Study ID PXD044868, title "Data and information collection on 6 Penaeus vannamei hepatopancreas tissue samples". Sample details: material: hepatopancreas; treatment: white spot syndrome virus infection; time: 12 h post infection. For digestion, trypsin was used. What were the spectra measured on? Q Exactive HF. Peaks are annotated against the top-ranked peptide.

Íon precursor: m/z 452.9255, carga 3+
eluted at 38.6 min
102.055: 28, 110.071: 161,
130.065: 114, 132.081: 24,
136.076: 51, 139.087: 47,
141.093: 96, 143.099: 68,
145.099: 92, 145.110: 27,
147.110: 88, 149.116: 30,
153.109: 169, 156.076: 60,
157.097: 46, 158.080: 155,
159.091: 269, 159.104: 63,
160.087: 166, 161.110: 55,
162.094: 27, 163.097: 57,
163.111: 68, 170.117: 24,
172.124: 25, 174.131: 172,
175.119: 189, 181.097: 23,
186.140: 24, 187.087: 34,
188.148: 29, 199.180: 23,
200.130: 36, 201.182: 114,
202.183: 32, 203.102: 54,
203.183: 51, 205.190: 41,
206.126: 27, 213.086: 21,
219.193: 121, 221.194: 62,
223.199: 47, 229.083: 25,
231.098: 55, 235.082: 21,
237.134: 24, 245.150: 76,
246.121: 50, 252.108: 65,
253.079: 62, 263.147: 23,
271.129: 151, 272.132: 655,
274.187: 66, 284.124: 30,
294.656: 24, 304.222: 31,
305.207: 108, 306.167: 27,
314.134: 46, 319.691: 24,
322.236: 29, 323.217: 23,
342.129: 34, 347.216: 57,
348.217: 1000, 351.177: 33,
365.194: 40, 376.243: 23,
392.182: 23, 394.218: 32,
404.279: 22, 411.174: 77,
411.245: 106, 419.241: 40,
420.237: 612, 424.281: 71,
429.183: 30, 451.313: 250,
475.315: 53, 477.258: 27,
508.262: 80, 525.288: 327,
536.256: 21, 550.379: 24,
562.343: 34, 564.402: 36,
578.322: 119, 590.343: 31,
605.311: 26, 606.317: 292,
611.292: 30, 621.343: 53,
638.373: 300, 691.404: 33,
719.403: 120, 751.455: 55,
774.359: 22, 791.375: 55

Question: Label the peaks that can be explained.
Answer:
- imm(H), 110.071
- imm(W), 159.091
- y1, 175.119
- y3²⁺, 206.126
- y4²⁺, 263.147
- y2, 274.187
- y5²⁺, 319.691
- NHV internal, 351.177
- INH internal, 365.194
- y3-NH3, 394.218
- y3, 411.245
- b1, 420.237
- y4-NH3, 508.262
- y4, 525.288
- a2, 578.322
- b2, 606.317
- y5-NH3, 621.343
- y5, 638.373
- a3, 691.404
- b3, 719.403
- y6, 751.455

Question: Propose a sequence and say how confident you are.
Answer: (+304.21)-DWLINHVR
Match confidence: 0.99

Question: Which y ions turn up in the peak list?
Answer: y1, y2, y3, y4, y5 and y6.

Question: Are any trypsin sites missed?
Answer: Count: 0.